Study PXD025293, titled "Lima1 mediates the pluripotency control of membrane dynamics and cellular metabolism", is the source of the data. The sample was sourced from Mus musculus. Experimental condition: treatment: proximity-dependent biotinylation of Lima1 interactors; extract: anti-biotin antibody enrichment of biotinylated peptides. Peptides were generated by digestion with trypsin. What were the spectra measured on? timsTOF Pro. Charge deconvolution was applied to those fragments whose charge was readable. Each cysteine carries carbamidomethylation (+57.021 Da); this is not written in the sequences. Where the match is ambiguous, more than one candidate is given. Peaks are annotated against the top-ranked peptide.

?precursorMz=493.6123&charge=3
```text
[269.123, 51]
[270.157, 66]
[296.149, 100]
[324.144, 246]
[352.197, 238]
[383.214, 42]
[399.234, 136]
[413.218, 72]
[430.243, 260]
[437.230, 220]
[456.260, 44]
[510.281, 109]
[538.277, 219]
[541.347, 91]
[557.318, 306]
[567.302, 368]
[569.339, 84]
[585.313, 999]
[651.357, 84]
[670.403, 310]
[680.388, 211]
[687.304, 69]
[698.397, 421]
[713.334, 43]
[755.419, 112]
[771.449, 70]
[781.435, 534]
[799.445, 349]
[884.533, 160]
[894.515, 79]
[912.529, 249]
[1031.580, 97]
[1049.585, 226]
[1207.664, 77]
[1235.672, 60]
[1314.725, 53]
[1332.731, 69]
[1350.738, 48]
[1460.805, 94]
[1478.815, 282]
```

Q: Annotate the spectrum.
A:
269.123  b2-NH3+
296.149  HW-CO internal
324.144  HW internal
352.197  TLH internal
399.234  b3+
413.218  y3-NH3+
430.243  y3+
437.230  LHW internal
538.277  TLHW internal
557.318  a4+
567.302  y4+
585.313  b4+
670.403  a5+
680.388  y5+
698.397  b5+
771.449  a6+
781.435  y6+
799.445  b6+
884.533  a7+
894.515  y7+
912.529  b7+
1031.580  b8-H2O+
1049.585  b8+
1207.664  a9+
1235.672  b9+
1332.731  b10+
1478.815  p+

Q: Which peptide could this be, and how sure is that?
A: {"ERLWLTLHWPK": "99%"}

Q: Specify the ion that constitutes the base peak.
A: The signal at m/z 585.313 is annotated b4+: the first 4 residues (ERLW), charge 1+.

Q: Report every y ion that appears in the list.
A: y3, y4, y5, y6 and y7.

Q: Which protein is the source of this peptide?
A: Gem-associated protein 5 (Gemin5, Q8BX17), residues 283 to 293.

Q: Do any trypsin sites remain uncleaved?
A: 1, after R2.